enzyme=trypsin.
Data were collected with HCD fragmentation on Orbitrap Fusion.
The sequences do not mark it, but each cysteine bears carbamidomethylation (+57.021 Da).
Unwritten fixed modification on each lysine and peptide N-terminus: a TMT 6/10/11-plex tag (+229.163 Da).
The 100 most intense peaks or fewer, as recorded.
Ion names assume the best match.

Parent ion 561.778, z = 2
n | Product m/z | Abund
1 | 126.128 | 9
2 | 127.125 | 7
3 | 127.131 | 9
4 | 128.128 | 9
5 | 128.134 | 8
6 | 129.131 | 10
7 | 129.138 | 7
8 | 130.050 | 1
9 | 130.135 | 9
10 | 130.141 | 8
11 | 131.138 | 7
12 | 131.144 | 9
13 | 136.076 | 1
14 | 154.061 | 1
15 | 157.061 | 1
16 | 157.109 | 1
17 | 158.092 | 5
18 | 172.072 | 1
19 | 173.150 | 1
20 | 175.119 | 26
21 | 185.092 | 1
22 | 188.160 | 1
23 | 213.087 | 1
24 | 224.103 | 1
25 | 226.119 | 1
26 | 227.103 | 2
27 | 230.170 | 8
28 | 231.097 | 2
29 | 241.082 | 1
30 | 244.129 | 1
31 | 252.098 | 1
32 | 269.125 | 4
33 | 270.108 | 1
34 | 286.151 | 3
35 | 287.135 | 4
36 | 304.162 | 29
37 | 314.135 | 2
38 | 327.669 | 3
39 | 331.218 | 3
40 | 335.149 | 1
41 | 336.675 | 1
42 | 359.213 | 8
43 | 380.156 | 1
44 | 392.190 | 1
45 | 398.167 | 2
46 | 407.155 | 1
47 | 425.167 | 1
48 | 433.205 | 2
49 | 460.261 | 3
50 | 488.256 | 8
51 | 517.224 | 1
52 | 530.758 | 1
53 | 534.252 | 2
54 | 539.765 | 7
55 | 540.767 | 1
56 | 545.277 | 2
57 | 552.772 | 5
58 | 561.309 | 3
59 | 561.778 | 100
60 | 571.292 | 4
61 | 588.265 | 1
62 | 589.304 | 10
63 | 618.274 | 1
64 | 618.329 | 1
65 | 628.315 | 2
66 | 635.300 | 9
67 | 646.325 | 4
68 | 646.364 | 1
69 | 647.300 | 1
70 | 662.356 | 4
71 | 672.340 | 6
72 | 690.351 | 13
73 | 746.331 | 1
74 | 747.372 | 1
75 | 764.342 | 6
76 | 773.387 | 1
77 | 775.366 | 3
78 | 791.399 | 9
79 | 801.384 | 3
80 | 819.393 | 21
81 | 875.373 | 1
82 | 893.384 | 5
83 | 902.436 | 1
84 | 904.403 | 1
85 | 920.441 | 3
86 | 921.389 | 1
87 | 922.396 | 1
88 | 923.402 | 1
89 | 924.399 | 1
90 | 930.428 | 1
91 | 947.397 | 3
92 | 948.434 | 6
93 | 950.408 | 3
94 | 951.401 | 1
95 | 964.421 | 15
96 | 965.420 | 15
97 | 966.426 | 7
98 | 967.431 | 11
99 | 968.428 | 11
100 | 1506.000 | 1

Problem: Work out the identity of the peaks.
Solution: y(1) at 175.119, y(2) at 304.162, y(3) at 433.205, y(4) at 534.252, y(5) at 635.300, y(6) at 764.342, b(1) at 359.213, b(2) at 488.256, b(3) at 589.304, b(4) at 690.351, b(5) at 819.393, b(6) at 948.434, y(1)-H2O at 157.109, y(1)-NH3 at 158.092, y(2)-H2O at 286.151, y(2)-NH3 at 287.135, y(4)-NH3 at 517.224, y(5)-NH3 at 618.274, y(6)-H2O at 746.331, b(3)-H2O at 571.292, b(4)-H2O at 672.340, b(5)-H2O at 801.384, b(6)-H2O at 930.428, a(1) at 331.218, a(2) at 460.261, a(4) at 662.356, a(5) at 791.399, a(6) at 920.441, precursor-H2O++ at 552.772, precursor++ at 561.778, int. ET-H2O at 213.087, int. ET at 231.097, cleaved tag at 230.170, reporter at 126.128, reporter at 127.125, reporter at 127.131, reporter at 128.128, reporter at 128.134, reporter at 129.131, reporter at 129.138, reporter at 130.135, reporter at 130.141, reporter at 131.138, reporter at 131.144

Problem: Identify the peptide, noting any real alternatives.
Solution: EETTEER
Conf.: high